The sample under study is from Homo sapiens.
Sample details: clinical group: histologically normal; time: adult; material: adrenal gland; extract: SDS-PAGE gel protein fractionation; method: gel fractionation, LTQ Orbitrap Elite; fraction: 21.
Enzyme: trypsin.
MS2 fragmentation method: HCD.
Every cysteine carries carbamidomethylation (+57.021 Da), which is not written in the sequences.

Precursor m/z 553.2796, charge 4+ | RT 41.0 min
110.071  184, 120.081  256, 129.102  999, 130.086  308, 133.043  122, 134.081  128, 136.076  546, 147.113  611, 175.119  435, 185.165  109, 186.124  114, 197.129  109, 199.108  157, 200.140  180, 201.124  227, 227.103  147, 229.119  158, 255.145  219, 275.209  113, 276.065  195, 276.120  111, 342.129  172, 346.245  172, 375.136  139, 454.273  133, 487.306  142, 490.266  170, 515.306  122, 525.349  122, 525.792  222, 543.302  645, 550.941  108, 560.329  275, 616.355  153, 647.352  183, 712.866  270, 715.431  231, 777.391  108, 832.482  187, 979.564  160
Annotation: y1 +K (147.113) | y2 +K (275.209) | y3 +A (346.245) | y9^2 (490.266) | y10^2 +A (525.792) | y15^3 (550.941) | b5 (560.329) | y1-H2O (129.102) | y1-NH3 (130.086) | b5-NH3 (543.302) | int. PED (342.129) | int. DCV (375.136) | immonium F (120.081) | immonium C(cam) (133.043)
Top candidate: KVFANPEDCVAFGKGEN[+0.9840]AKK (90%)
Cleavages seen: 6 of 19
Source protein: Microsomal glutathione S-transferase 1 (MGST1, P10620)
Measured neutral mass: 2209.089 Da
Residues whose order the peaks leave open: K1-N5, P6-V10, F12-N17